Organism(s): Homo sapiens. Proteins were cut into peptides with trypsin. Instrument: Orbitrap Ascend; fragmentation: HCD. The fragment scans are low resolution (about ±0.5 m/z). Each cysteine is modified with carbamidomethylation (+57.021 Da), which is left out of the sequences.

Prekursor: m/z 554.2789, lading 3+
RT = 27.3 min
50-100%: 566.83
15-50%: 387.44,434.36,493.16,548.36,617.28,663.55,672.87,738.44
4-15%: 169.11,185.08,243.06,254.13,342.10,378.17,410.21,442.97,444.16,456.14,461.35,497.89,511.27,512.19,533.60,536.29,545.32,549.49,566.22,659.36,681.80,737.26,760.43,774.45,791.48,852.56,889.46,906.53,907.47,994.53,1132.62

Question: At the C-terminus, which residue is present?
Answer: K = lysine.

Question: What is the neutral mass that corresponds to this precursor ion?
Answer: Neutral mass = 3 × (m/z − 1.00728) = 1659.815 Da.

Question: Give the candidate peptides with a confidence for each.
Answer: QGIETPEDQNDLR[Label:13C(6)15N(4)]K[Label:13C(6)15N(2)] (prob. 99%)

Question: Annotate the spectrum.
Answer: b2-NH3 at 169.11, b4-H2O at 410.21, y3 at 434.36, b5-H2O at 511.27, y9++ at 566.83, y10++ at 617.28, y5 at 663.55, y11-H2O++ at 672.87, y11++ at 681.80, b7-H2O at 737.26, y12++ at 738.44, y6-NH3 at 774.45, y6 at 791.48, y7-NH3 at 889.46, y7 at 906.53, y9 at 1132.62

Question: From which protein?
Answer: Splicing factor 1 (SF1, Q15637), residues 228 to 241.

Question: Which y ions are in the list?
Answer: y3, y5, y6, y7, y9, y10, y11 and y12.

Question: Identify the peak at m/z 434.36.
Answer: For m/z 434.36, the assignment is y3: the last 3 residues (LRK), charge 1+.

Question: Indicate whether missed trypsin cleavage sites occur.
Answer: Zero.